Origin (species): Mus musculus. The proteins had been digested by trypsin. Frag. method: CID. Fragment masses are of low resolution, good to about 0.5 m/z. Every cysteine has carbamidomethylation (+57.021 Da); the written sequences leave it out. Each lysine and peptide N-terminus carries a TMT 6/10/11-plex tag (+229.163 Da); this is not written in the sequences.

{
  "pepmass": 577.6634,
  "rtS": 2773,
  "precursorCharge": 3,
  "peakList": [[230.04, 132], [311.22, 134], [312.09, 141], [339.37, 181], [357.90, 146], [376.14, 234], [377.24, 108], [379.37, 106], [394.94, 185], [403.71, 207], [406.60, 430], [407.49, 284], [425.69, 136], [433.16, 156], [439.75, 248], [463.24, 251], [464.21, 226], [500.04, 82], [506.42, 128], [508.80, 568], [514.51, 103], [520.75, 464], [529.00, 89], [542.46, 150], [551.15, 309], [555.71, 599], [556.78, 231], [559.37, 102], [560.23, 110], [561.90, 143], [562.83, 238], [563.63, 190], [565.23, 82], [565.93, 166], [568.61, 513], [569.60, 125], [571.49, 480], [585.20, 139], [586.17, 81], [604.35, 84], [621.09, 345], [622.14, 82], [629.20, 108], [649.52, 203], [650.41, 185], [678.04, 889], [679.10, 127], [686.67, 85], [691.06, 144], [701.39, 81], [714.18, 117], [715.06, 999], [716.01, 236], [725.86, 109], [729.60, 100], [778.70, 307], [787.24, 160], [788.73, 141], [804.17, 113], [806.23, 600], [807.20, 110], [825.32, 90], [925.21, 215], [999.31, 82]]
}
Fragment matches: y2 (312.09), y6^2+ or y9^3+ (339.37), y7^2+ (403.71), b5^2+ (406.60), b6^2+ (463.24), y9^2+ (508.80), b8^2+ (555.71), prec-H2O^3+ (571.49), b9^2+ (604.35), y5 (621.09), y5 isotope (622.14), y6 (678.04), y6 isotope (679.10), y12^2+ (686.67), b4 (715.06), b4 isotope (716.01), b12^2+ (778.70), y7 (806.23), y7 isotope (807.20), b6 (925.21)
Proposed sequence: ELNEPIQGPLVHR
Match confidence: 0.99
Formula: C74[13C]4H128N21[15N]O22; Calculated mass: 1729.9678 Da; Matched intensity: 49%; Backbone bonds with an ion: 9 of 12; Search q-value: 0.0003; Observed mass: 1729.968 Da; Residues the ladder does not order: L2-E4, L10-V11